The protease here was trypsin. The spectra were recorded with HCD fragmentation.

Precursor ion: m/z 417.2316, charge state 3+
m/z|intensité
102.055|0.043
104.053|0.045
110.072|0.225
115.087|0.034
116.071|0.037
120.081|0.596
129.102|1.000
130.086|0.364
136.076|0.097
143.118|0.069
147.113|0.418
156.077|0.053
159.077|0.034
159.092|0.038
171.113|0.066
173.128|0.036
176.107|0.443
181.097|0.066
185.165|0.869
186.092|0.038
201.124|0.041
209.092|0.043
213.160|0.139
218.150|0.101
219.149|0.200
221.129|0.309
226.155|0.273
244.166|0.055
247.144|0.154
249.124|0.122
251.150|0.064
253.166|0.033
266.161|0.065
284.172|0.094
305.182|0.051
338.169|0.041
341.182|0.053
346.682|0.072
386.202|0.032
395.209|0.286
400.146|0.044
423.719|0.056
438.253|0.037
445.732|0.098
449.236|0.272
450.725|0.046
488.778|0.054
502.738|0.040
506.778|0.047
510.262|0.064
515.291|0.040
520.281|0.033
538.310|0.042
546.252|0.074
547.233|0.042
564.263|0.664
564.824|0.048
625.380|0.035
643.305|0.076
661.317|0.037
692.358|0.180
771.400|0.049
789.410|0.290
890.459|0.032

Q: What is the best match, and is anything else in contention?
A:
  LVFTPKDGSSAK, 99%

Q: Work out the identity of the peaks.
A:
ion	m/z
imm. F	120.081
y1-H2O	129.102
y1-NH3	130.086
y1	147.113
internal SA	159.077
a2	185.165
y2-NH3	201.124
b2	213.160
y2	218.150
internal VF-CO	219.149
internal FT-CO	221.129
internal PK	226.155
internal VF	247.144
internal FT	249.124
y3	305.182
y7-NH3(2+)	338.169
internal PKD	341.182
y7(2+)	346.682
y8-H2O(2+)	386.202
y8(2+)	395.209
y9(2+)	445.732
y5	449.236
y10-H2O(2+)	510.262
y6-H2O	546.252
y6-NH3	547.233
y6	564.263
y7	692.358
y8-H2O	771.400
y8	789.410
y9	890.459